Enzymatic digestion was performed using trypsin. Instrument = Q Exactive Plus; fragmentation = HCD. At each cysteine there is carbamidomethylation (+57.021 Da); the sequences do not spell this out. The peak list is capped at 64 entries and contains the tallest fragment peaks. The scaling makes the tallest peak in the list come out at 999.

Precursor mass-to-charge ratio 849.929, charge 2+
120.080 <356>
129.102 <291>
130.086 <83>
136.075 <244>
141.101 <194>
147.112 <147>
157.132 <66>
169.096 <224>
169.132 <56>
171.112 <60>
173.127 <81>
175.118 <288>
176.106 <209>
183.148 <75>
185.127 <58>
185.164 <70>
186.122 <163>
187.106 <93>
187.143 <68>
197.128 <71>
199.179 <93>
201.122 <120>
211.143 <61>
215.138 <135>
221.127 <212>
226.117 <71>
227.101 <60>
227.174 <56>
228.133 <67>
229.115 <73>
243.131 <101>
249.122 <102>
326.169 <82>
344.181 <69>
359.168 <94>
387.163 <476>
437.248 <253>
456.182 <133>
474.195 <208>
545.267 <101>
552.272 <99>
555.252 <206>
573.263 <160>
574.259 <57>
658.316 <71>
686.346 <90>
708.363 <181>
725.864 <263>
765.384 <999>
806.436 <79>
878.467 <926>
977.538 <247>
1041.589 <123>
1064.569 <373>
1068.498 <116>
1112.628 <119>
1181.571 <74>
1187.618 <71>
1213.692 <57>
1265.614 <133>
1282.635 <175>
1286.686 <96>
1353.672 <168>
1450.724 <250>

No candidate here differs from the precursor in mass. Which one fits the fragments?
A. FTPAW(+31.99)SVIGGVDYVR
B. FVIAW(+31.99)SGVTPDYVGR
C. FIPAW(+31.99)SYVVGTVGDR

Answer: A
Matched fragment ions of the b and y series: 13 for A, 1 for B and 1 for C.

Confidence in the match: 0.90
Peak labels: F immonium (120.080), Y immonium (136.075), int. PA-CO (141.101), int. PA (169.096), int. IG (171.112), y1 (175.118), int. SV (187.106), a2 (221.127), int. IGG (228.133), b2 (249.122), int. PAW(+31.99) (387.163), y3 (437.248), int. PAW(+31.99)S (474.195), y4 (552.272), int. PAW(+31.99)SV (573.263), int. PAW(+31.99)SVI (686.346), y6 (708.363), y13 2+ (725.864), y7 (765.384), y8 (878.467), y9 (977.538), y10 (1064.569), y11-NH3 (1265.614), y11 (1282.635), y12 (1353.672), y13 (1450.724)